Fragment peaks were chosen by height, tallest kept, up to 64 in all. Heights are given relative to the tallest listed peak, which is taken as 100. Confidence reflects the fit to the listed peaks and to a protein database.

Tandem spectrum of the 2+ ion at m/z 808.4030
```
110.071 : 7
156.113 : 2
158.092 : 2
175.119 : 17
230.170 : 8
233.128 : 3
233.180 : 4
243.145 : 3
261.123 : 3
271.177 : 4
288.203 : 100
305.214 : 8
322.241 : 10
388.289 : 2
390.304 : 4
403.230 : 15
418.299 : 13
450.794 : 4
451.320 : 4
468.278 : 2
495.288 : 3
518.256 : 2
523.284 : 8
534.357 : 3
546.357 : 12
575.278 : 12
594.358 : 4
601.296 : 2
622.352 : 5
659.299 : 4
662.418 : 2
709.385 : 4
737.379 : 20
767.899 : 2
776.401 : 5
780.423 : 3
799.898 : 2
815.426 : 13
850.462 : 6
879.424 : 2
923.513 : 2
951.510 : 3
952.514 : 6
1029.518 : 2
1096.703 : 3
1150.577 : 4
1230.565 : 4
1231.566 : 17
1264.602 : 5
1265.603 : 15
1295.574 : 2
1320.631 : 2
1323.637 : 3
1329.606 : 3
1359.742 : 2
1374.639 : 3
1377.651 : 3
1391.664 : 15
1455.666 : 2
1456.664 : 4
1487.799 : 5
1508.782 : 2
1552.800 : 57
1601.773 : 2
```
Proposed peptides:
1) [+304.2071]-W[+31.9898]VDLTM[+15.9949]DDIR - high, 90%
Mods: a TMTpro tag on the N-terminus, dioxidation on W1 and oxidation on M6
Calculated mass: 1614.7884 Da
Explained intensity: 47%
Backbone bonds with an ion: 9 of 9
Protein's organism: Mus musculus
Precursor neutral mass: 1614.791 Da
Fragment ions:
  288.20 y2+
  737.38 b3+
  175.12 y1+
  403.23 y3+
  815.43 y7-CH4SO+
  305.21 cleaved tag
  523.28 b1+
  850.46 b4+
  776.40 precursor-CH4SO++
  1264.60 b8-CH4SO+
  622.35 b2+
  271.18 y2-NH3+
  709.39 a3+
  594.36 a2+
  951.51 b5+
  495.29 a1+
  879.42 y7+
  158.09 y1-NH3+
  923.51 a5+
  518.26 y4+
  1029.52 y9-CH4SO+
  601.30 y5-CH4SO+

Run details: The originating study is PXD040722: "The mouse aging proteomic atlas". The sample material stems from Mus musculus. The enzyme used for digestion was trypsin. Note that the instrument was Orbitrap Fusion Lumos.